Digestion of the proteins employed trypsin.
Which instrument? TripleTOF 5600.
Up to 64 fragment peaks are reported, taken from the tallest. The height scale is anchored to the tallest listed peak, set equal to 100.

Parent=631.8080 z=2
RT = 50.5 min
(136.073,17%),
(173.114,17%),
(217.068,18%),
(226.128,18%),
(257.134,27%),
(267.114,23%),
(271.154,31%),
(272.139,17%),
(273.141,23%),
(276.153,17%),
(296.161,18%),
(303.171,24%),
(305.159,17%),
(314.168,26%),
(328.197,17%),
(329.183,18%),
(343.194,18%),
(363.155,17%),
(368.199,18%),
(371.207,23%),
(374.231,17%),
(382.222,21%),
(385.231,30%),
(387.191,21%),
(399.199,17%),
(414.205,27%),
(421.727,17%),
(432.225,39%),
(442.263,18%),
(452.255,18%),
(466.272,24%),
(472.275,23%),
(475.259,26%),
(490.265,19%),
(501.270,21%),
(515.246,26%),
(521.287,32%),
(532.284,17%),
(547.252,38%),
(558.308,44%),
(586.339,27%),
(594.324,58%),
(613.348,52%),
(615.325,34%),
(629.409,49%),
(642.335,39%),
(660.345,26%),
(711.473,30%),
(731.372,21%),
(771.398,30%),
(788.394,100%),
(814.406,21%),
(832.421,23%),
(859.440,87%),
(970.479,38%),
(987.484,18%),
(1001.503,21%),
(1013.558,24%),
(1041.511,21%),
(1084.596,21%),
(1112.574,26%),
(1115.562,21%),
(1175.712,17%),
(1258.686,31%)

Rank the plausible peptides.
FGAQAGAIDEQR
Est. probability: 0.99

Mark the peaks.
788.394 is y7 | 859.440 is y8 | 432.225 is y3 | 642.335 is y5-H2O | 547.252 is y4 | 970.479 is y9-NH3 | 414.205 is y3-H2O | 660.345 is y5 | 1041.511 is y10-NH3 | 731.372 is y6 | 1115.562 is y11 | 987.484 is y9

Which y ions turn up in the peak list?
y3, y4, y5, y6, y7, y8, y9 and y11.

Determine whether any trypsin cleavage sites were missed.
Count: 0.

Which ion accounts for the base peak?
The peak at m/z 788.394 is the ion y7, which here means the last 7 residues (GAIDEQR), charge 1+.

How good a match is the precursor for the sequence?
theoretical_mz=631.8098; error=-2.9 ppm.